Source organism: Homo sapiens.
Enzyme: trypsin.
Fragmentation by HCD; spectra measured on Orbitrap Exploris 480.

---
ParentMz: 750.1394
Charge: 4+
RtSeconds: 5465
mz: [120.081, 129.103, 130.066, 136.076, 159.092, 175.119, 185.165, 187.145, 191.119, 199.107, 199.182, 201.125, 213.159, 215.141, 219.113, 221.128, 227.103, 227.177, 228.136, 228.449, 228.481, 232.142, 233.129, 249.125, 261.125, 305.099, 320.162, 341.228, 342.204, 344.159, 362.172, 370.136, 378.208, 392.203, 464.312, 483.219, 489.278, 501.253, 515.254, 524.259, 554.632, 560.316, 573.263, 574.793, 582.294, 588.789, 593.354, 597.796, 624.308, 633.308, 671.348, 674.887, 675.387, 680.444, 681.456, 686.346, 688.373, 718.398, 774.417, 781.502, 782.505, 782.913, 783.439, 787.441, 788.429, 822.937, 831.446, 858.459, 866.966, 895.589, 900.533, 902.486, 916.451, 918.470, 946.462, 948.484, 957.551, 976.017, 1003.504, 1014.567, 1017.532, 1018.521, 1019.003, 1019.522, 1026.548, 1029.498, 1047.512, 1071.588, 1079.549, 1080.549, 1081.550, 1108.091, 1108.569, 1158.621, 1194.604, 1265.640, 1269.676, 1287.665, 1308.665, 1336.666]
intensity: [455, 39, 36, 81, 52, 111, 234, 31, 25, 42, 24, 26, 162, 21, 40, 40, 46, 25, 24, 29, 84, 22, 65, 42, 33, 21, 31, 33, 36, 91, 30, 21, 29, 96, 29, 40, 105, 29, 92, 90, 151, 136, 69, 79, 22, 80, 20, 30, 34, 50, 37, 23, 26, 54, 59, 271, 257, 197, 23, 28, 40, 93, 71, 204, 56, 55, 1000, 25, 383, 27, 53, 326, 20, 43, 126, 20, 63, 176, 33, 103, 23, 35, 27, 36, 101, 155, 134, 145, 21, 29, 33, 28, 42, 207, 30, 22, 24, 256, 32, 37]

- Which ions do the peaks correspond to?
  175.119: y1; 232.142: y2; 464.312: y8^2+; 593.354: y10^2+; 674.887: y11^2+; 718.398: y12^2+; 782.913: y13^2+; 831.446: y14^2+; 554.632: y14^3+; 866.966: y15^2+; 902.486: y16^2+; 976.017: y17^2+; 1026.548: y18^2+; 1108.091: y19^2+; 573.263: b5; 686.346: b6; 392.203: b7^2+; 946.462: b8; 1047.512: b9; 524.259: b9^2+; 597.796: b10^2+; 633.308: b11^2+; 1336.666: b12; 774.417: y13-NH3^2+; 822.937: y14-NH3^2+; 858.459: y15-NH3^2+; 1017.532: y18-H2O^2+; 1029.498: b9-H2O; 515.254: b9-H2O^2+; 588.789: b10-H2O^2+; 624.308: b11-H2O^2+; 918.470: a8; 1019.522: a9; 1308.665: a12; 191.119: int. FA-CO; 199.107: int. PE-CO; 199.182: int. LL-CO; 201.125: int. SL; 219.113: int. FA; 221.128: int. TF-CO; 227.103: int. PE; 227.177: int. LL; 233.129: int. PY-CO; 249.125: int. TF; 261.125: int. PY; 320.162: int. TFA; 344.159: int. PYT-H2O; 362.172: int. PYT; 120.081: immonium F; 136.076: immonium Y; 675.387: y11^2+ iso1

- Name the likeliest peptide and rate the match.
  - ATRDELPYTFAAPESYEELRSLLLGR | 99%